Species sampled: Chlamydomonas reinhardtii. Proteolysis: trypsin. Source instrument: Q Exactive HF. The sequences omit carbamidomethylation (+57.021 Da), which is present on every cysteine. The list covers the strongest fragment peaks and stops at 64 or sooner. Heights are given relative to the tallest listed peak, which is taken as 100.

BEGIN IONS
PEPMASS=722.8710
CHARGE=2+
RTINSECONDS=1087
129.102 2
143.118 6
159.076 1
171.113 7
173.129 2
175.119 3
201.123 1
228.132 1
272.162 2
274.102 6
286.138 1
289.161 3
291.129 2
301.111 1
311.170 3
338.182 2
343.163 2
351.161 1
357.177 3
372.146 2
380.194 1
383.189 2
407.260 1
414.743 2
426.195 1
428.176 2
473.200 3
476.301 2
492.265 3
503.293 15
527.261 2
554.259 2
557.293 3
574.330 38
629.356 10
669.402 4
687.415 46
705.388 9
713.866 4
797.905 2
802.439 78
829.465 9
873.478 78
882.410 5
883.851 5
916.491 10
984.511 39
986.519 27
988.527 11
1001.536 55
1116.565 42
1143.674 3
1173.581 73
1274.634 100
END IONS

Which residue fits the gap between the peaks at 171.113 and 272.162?
Difference 101.049, in line with threonine (T) (residue mass 101.048).

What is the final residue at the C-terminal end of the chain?
It is arginine (R).

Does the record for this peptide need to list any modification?
Negative.

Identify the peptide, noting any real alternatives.
AVTGDQADIATLNR
Confidence: 99%
Alternatives: none

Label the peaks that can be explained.
mz,ion
1274.634,y12
873.478,y8
802.439,y7
1173.581,y11
1001.536,y9
687.415,y6
1116.565,y10
984.511,y9-NH3
574.330,y5
503.293,y4
171.113,b2
274.102,int TGD
143.118,a2
669.402,y6-H2O
713.866,precursor-H2O++
175.119,y1
492.265,y9-H2O++
289.161,y2
311.170,b4-H2O
272.162,b3
554.259,b6-H2O
173.129,int VT-CO
426.195,b5-H2O
159.076,int TG
301.111,int GDQ
228.132,int LN
201.123,int VT

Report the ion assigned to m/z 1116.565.
m/z 1116.565 is due to y10, that is, the last 10 residues (DQADIATLNR), charge 1+.

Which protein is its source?
Uncharacterized protein (CHLRE_09g386743v5, A0A2K3DCG7), residues 54 to 67.